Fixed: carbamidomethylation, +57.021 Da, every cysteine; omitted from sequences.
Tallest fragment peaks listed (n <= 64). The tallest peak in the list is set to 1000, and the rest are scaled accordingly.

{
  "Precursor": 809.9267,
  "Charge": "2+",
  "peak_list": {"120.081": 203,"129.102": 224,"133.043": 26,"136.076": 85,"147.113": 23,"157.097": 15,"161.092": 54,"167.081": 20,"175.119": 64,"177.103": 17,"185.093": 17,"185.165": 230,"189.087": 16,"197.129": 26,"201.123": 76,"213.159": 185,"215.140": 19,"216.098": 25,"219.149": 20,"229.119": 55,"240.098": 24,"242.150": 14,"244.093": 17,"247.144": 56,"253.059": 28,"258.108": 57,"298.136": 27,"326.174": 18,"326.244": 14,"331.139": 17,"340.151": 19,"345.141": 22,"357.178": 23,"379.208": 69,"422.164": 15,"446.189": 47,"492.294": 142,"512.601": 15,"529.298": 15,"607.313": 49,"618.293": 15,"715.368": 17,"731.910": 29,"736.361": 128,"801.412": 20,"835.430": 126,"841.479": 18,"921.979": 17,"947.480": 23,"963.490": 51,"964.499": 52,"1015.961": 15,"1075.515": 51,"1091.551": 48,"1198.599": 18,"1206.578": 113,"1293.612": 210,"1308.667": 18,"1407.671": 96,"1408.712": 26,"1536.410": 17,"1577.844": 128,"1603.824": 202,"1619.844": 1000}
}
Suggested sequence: IVLSDQQVEDLGFR [99%]
Modified residues: none
Formula: C71H115N19O24
Mass error: +1.6 ppm
Share of listed intensity explained: 38%
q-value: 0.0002
Source protein: Spermidine synthase (NEMVEDRAFT_v1g165376, A7S1R0)
Protein positions: 252-265
Taxon: Nematostella vectensis
Neutral mass: 1617.839 Da
Order not fixed by the main ion series: I1-V2, G12-F13
Labelled peaks:
m/z 120.081: immonium F
m/z 175.119: y1
m/z 185.165: a2
m/z 213.159: b2
m/z 326.244: b3
m/z 357.178: int QVE
m/z 379.208: y3
m/z 492.294: y4
m/z 607.313: y5
m/z 736.361: y6
m/z 801.412: p-NH3²⁺
m/z 835.430: y7
m/z 963.490: y8
m/z 964.499: y8 M+1
m/z 1091.551: y9
m/z 1206.578: y10
m/z 1293.612: y11

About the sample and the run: This one is from Nematostella vectensis. The sample was digested using trypsin. Mass spectrometer: Q Exactive. These are deconvoluted peaks, so an ion of higher charge, the precursor included, can appear at its 1+ m/z.